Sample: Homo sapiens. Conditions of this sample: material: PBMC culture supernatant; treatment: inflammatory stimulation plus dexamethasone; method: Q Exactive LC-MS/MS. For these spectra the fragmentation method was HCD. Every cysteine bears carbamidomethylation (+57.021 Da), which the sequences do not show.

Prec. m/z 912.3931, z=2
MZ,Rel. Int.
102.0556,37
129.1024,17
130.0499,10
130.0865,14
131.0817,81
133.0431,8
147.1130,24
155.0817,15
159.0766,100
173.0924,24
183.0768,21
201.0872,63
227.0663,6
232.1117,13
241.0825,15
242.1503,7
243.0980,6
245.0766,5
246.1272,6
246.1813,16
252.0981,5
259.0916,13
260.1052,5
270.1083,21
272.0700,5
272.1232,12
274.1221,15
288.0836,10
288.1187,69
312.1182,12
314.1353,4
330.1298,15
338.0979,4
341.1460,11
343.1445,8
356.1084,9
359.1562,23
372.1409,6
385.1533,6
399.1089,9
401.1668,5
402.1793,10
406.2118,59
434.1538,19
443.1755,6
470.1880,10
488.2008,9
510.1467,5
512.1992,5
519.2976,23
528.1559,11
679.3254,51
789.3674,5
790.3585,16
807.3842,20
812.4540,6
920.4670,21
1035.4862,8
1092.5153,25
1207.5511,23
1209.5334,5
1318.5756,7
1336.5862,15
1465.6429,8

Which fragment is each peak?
[(147.11, "y1"), (246.18, "y2"), (406.21, "y3"), (519.30, "y4"), (679.33, "y5"), (807.38, "y6"), (920.47, "y7"), (1035.49, "y8"), (1092.52, "y9"), (1207.55, "y10"), (1336.59, "y11"), (1465.64, "y12"), (159.08, "b2"), (288.12, "b3"), (359.16, "b4"), (488.20, "b5"), (129.10, "y1-H2O"), (130.09, "y1-NH3"), (790.36, "y6-NH3"), (1318.58, "y11-H2O"), (270.11, "b3-H2O"), (341.15, "b4-H2O"), (470.19, "b5-H2O"), (131.08, "a2"), (173.09, "int AE-CO"), (183.08, "int AE-H2O"), (201.09, "int AE"), (227.07, "int ED-H2O"), (232.11, "int CV-CO"), (241.08, "int EE-H2O"), (242.15, "int LQ"), (245.08, "int ED"), (246.13, "int CL-CO"), (259.09, "int EE"), (260.11, "int CV"), (272.12, "int AEA"), (274.12, "int CL"), (288.08, "int DGD"), (312.12, "int EAE-H2O"), (330.13, "int EAE"), (401.17, "int AEAE"), (402.18, "int LQC"), (434.15, "int CLC"), (102.06, "imm E"), (133.04, "imm C(cam)")]

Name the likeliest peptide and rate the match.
{"SAEAEEDGDLQCLCVK": "99%"}

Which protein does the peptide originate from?
Platelet factor 4 (PF4, P02776), residues 30 to 45.

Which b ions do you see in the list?
b2, b3, b4 and b5.

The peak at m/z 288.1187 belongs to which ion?
It is b3 at m/z 288.1187: the first 3 residues (SAE), charge 1+.

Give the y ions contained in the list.
y1, y2, y3, y4, y5, y6, y7, y8, y9, y10, y11 and y12.